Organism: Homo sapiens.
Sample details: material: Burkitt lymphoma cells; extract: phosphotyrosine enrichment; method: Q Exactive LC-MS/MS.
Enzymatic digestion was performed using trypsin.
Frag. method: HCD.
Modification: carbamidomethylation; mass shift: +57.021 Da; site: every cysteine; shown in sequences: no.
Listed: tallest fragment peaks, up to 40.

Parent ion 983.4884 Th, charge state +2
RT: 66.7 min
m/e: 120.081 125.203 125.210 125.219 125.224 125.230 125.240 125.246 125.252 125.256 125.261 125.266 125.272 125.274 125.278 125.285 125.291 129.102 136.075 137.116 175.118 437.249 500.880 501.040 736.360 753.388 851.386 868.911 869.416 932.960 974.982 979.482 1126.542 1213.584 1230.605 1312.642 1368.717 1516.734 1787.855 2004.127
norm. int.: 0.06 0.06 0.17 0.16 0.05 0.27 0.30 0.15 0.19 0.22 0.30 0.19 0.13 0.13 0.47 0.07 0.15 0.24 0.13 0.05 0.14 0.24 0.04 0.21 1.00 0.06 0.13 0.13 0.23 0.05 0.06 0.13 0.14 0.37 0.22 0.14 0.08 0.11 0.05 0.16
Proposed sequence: TKGYGFVSFKDPSDYVR
Match confidence: 99%
Next best: -
Modifications: none
Elemental formula: C91H132N22O27
Calculated monoisotopic mass: 1964.9632 Da
Error: -0.5 ppm
Bonds covered: 11 of 16
Protein: RNA-binding protein 42 (RBM42, Q9BTD8)
Precursor neutral mass: 1964.962 Da
Peaks accounted for: immonium F = 120.081, immonium Y = 136.075, y1 = 175.118, y3 = 437.249, y6 = 736.360, b7 = 753.388, y7 = 851.386, y15++ = 868.911, y15++ M+1 = 869.416, y16++ = 932.960, prec-NH3++ = 974.982, y8 = 979.482, y9 = 1126.542, y10 = 1213.584, b11 = 1230.605, y11 = 1312.642, y13 = 1516.734